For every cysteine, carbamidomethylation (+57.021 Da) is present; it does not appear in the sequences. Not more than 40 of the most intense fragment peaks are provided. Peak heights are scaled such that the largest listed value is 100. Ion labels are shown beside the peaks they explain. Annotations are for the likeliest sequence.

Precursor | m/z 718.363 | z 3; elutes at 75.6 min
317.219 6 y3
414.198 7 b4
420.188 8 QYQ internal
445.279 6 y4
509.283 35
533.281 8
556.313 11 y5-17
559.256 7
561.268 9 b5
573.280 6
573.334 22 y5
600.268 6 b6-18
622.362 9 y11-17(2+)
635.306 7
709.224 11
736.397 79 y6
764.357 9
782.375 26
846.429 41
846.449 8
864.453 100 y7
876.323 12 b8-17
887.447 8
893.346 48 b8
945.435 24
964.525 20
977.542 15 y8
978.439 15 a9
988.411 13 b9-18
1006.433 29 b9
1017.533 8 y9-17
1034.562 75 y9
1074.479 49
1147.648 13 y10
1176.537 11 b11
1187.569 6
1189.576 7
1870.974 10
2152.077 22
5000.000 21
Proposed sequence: LANDFGCDLIGIQYQQGLK 0.50; alternatively IANDFGCDLIGIQYQQGLK 0.50

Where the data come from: Taxonomy: Adineta vaga. Sample details: material: whole animal soluble protein extract. Proteolytic enzyme: trypsin. The instrument used was timsTOF Pro.